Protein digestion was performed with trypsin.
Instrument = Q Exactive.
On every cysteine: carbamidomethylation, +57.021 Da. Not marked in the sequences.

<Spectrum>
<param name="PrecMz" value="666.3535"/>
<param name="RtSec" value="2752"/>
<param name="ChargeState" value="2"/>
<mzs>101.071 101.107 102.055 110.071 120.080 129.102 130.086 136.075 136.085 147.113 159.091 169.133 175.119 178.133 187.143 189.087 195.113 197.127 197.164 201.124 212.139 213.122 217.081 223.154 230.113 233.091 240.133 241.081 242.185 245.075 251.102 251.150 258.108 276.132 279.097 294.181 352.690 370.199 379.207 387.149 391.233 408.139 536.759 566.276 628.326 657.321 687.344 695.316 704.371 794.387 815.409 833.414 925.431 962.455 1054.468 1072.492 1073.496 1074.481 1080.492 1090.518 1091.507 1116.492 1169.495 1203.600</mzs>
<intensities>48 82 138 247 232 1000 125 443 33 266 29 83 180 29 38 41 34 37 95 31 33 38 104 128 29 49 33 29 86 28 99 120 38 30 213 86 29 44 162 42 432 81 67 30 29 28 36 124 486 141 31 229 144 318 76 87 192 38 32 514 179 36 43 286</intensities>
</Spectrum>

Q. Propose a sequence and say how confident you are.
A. KIQEEPVEGFR
Assignment confidence: very high, 99%

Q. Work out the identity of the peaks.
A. {"1090.518": "y(9)", "704.371": "y(6)", "962.455": "y(8)", "1203.600": "y(10)", "120.080": "imm. F", "833.414": "y(7)", "1073.496": "y(9)-NH3", "175.119": "y(1)", "379.207": "y(3)", "102.055": "imm. E", "1072.492": "y(9)-H2O", "242.185": "b(2)", "101.107": "a(1)", "536.759": "y(9)-H2O^2", "101.071": "imm. Q", "387.149": "internal QEE", "687.344": "y(6)-NH3", "815.409": "y(7)-H2O", "628.326": "b(5)", "352.690": "y(6)^2"}
Further peaks fit a co-eluting peptide: YDEMVECMKK [z=2] - y(1) 147.113, b(2) 279.097, b(3) 408.139, y(4) 566.276, y(5) 695.316, y(6) 794.387, y(7) 925.431, y(8) 1054.468, y(9) 1169.495